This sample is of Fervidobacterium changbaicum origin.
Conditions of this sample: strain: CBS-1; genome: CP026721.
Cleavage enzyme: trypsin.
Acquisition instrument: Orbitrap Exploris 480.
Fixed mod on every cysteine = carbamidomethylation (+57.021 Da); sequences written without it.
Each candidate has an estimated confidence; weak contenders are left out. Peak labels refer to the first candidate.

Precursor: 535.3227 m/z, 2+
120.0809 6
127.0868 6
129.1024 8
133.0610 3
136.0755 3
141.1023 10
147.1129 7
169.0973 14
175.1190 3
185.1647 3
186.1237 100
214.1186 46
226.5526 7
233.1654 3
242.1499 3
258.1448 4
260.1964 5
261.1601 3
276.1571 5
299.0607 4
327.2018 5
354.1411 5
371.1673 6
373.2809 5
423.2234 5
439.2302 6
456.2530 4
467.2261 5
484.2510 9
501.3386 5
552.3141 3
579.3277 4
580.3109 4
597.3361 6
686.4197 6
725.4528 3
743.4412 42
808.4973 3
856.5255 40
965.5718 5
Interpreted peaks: 129.1024 y(1)-H2O+, 147.1129 y(1)+, 186.1237 a(2)+, 214.1186 b(2)+, 242.1499 int. GAI, 260.1964 y(2)+, 327.2018 b(3)+, 373.2809 y(3)+, 501.3386 y(5)+, 686.4197 y(7)+, 743.4412 y(8)+, 856.5255 y(9)+
What it could be:
1. NVIGGQGAILK [very high, 99%]
Molecular formula: C47H84N14O14
Error: +1.6 ppm
Matched intensity: 66%
Bonds covered: 7 of 10
Source protein: Amidohydrolase (CBS1_09760, A0ABX5QU55)
Measured neutral mass: 1068.631 Da
Cleavage: one end was not made by the enzyme